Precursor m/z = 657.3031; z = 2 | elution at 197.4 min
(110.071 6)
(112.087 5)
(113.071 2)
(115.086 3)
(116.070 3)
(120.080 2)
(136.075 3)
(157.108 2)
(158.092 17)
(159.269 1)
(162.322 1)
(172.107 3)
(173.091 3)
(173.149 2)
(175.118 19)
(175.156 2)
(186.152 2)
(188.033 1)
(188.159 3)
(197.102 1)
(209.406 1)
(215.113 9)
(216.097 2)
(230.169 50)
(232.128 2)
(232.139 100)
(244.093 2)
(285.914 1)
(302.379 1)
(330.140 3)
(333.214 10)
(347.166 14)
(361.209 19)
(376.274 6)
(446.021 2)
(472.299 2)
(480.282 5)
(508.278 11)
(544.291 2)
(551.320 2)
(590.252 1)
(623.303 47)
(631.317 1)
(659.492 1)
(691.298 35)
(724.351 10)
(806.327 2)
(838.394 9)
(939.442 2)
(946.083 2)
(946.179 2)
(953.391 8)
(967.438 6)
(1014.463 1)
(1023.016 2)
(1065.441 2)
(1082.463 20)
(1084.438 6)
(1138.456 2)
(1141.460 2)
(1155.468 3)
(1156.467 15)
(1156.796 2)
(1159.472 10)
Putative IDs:
  (+229.16)-MFDTNEDGR [0.99]
Modified residues: a TMT 6/10/11-plex tag on the N-terminus
Theoretical neutral mass: 1312.5921 Da
Mass error: -0.3 ppm
From protein: Uncharacterized protein (CHLRE_17g718750v5, A0A2K3CQ70)
Residues the ladder does not order: none
Fragment annotation:
m/z 232.139: y2
m/z 230.169: cleaved tag
m/z 623.303: b3
m/z 691.298: y6
m/z 1082.463: b7
m/z 175.118: y1
m/z 361.209: b1
m/z 158.092: y1-NH3
m/z 347.166: y3
m/z 508.278: b2
m/z 333.214: a1
m/z 724.351: b4
m/z 838.394: b5
m/z 215.113: y2-NH3
m/z 953.391: y8
m/z 967.438: b6
m/z 112.087: immonium R-NH3
m/z 480.282: a2
m/z 330.140: y3-NH3
m/z 939.442: a6
m/z 120.080: immonium F
m/z 806.327: y7
m/z 216.097: int. TN
m/z 157.108: y1-H2O
m/z 1065.441: b7-NH3
m/z 244.093: int. NE
m/z 590.252: y5

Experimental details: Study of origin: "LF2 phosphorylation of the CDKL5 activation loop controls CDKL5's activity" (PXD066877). The analysed material came from Chlamydomonas reinhardtii. Recorded for this sample: method: TMT 6-plex, Q Exactive Plus. Digest: trypsin. MS/MS fragmentation: HCD.